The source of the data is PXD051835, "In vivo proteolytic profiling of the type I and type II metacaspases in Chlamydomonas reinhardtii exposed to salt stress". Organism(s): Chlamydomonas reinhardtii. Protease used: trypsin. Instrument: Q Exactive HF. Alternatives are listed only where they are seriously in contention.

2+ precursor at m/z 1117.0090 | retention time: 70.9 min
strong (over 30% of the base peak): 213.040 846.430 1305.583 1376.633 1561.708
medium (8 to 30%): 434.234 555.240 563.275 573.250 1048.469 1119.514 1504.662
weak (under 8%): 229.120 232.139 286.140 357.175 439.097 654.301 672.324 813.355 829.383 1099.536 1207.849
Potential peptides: {"VEGATDVGGAAGEASDPSVETTGR": "99%"}
Intensity explained: 79%; Bonds covered: 13 of 23; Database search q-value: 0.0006; Protein: Uncharacterized protein (CHLRE_16g670617v5, A8JBE3); Position in protein: 27-50; Protein's organism: Chlamydomonas reinhardtii; Order not shown by the fragments: V1-E2, T5-D6, G9-A10, G12-E13, A14-D16, P17-V19, G23-R24
Annotated peaks:
b2 229.120
y2 232.139
b3 286.140
b4 357.175
y4 434.234
b6-H2O 555.240
y5 563.275
b6 573.250
b7-H2O 654.301
b7 672.324
y8 846.430
y11 1119.514
y13 1305.583
y14 1376.633
y16 1504.662
y17 1561.708